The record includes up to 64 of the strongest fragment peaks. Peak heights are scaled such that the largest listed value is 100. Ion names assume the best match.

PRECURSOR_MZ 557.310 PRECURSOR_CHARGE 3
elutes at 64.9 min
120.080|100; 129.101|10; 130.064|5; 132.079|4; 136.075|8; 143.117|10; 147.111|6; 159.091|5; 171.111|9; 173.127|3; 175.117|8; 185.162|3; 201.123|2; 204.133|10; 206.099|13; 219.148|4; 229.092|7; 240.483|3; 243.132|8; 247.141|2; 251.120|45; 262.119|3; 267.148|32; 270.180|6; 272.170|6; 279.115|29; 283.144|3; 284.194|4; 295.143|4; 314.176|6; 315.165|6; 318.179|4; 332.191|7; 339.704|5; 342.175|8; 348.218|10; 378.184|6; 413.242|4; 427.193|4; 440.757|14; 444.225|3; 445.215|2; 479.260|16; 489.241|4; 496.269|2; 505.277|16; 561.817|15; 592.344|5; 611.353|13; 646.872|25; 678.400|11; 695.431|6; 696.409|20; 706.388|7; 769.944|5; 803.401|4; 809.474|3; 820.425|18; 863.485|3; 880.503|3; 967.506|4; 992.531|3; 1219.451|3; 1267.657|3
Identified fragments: 175.117 = y_1, 272.170 = y_2, 695.431 = y_6, 348.218 = y_6²⁺, 809.474 = y_7, 880.503 = y_8, 440.757 = y_8²⁺, 505.277 = y_9²⁺, 561.817 = y_10²⁺, 611.353 = y_11²⁺, 646.872 = y_12²⁺, 696.409 = y_13²⁺, 769.944 = y_14²⁺, 279.115 = b_2, 378.184 = b_3, 678.400 = y_6-NH3, 339.704 = y_6-NH3²⁺, 863.485 = y_8-NH3, 992.531 = y_9-NH3, 496.269 = y_9-H2O²⁺, 251.120 = a_2, 143.117 = VA-CO internal, 171.111 = VA internal, 219.148 = FV-CO internal, 243.132 = LE internal, 247.141 = FV internal, 270.180 = VAV internal, 284.194 = AVL internal, 318.179 = FVA internal, 120.080 = imm(F)
Peptide call: MFVAVLEANPGLRPR
Assignment confidence: 99%
Formula: C75H124N22O19S
Calculated monoisotopic mass: 1668.9134 Da
Matched intensity: 64%
Bonds covered: 11 of 14
Protein match: D-xylulose 5-phosphate/D-fructose 6-phosphate phosphoketolase (NITMOv2_3892, A0A0K2GHE8)
Location: 449-463
Observed mass: 1668.908 Da
Likely also present: FFNNIFQGK [z=2] - 147.111 = y_1, 204.133 = y_2, 295.143 = b_2, 332.191 = y_3, 479.260 = y_4, 592.344 = y_5, 706.388 = y_6, 820.425 = y_7

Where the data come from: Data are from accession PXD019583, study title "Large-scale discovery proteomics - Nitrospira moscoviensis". Species: Nitrospira moscoviensis. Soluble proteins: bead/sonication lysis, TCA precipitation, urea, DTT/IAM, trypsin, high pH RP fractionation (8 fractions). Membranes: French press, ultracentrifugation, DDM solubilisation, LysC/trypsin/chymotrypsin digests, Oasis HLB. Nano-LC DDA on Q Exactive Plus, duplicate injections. Sample details: run type: fraction series; strain: M-1; genome: NZ_CP011801.1; material: cells; medium: NOB mineral salts medium with nitrite; setting: membrane bioreactor, steady state; extract: soluble protein fraction, high pH reversed-phase fractionated; fraction: high pH fraction 8. The sample was digested using trypsin.